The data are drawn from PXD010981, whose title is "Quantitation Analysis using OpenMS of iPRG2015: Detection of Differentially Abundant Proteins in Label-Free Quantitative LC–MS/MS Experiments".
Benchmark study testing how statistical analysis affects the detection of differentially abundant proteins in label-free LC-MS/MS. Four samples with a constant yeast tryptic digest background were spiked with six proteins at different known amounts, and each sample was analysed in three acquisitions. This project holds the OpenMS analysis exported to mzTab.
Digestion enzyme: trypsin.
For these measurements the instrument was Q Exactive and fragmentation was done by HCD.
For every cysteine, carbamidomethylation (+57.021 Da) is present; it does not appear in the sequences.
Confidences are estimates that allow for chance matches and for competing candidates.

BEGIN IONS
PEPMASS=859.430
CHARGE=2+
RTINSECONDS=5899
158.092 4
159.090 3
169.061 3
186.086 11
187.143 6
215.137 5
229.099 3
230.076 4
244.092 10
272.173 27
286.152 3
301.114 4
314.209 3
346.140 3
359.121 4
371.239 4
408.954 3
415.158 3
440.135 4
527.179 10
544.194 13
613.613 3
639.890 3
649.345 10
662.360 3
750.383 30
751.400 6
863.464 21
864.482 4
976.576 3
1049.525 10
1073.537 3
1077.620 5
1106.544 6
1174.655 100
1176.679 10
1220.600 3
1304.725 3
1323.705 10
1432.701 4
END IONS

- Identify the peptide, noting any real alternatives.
  NADNEPTLITFMVPR
Match probability: 99%

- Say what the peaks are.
  y10 (1174.655); y6 (750.383); y2 (272.173); y7 (863.464); b5 (544.194); b2 (186.086); internal NE (244.092); b5-17 (527.179); y5 (649.345); internal TL-28 (187.143); internal TL (215.137); y9 (1077.620); a2 (158.092); y3 (371.239); internal DNE (359.121); b3 (301.114); internal DN (230.076); y8 (976.576); b2-17 (169.061); b4 (415.158)

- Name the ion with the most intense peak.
  That's y10 at m/z 1174.655, in other words the last 10 residues (PTLITFMVPR), charge 1+.

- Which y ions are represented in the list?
  y2, y3, y5, y6, y7, y8, y9 and y10.

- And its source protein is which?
  L-2-aminoadipate reductase (LYS2, P07702), residues 734 to 748.